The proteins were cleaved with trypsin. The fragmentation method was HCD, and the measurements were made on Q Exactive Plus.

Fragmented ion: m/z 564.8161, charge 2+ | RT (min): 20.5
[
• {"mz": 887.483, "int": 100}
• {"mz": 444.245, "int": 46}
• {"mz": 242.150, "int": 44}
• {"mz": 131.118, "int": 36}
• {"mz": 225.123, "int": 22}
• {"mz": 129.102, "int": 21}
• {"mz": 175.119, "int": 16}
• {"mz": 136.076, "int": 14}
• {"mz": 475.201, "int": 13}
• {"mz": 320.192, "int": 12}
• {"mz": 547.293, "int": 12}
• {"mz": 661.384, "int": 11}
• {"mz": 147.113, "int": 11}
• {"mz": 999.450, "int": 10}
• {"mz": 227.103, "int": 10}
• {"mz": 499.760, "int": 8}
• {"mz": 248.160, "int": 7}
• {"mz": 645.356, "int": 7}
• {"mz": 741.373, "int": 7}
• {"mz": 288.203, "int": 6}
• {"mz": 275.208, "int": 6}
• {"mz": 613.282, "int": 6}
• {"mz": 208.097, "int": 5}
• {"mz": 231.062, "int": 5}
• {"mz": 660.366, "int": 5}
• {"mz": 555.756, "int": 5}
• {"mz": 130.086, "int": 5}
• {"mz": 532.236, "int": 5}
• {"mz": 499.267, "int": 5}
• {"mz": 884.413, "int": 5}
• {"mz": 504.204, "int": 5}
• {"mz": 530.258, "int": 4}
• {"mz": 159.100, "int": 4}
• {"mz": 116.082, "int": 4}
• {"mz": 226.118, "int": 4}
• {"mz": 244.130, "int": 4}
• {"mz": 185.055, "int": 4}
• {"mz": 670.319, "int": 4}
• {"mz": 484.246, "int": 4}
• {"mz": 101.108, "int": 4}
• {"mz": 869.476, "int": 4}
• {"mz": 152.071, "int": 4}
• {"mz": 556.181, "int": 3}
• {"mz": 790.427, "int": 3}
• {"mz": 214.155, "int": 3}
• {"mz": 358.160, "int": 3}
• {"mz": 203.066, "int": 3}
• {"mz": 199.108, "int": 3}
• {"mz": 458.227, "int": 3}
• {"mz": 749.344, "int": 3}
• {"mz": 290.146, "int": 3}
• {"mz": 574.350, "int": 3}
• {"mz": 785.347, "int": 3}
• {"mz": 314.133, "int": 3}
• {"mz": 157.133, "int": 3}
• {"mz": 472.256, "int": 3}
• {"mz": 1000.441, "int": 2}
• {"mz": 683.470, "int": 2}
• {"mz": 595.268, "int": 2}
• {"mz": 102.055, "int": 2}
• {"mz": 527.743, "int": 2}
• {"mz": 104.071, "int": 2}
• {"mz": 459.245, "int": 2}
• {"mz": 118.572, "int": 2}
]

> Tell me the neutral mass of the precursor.
Applying (m/z − 1.00728) × 2 yields 1127.618 Da.

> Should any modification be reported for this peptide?
None to report.

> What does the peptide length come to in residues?
10 residues.

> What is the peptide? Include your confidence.
  LQPESVAEKK, 0.99

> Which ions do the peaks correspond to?
K immonium = 101.108, E immonium = 102.055, y1-H2O = 129.102, y1-NH3 = 130.086, y1 = 147.113, int. PE-CO = 199.108, a2 = 214.155, b2-NH3 = 225.123, int. QP = 226.118, int. PE = 227.103, b2 = 242.150, y2 = 275.208, int. PES = 314.133, y8^2+ = 444.245, y9-H2O^2+ = 499.267, y9-NH3^2+ = 499.760, y5 = 574.350, int. PESVAE = 613.282, y6 = 661.384, y7 = 790.427, y8-H2O = 869.476, y8 = 887.483
Probably mixed in: KDVDGAYMTK, 2+, precursor 564.27. Ions: b2 = 244.130, y2 = 248.160, b4 = 458.227, y6 = 670.319, b7 = 749.344, y7 = 785.347, y8 = 884.413, y9 = 999.450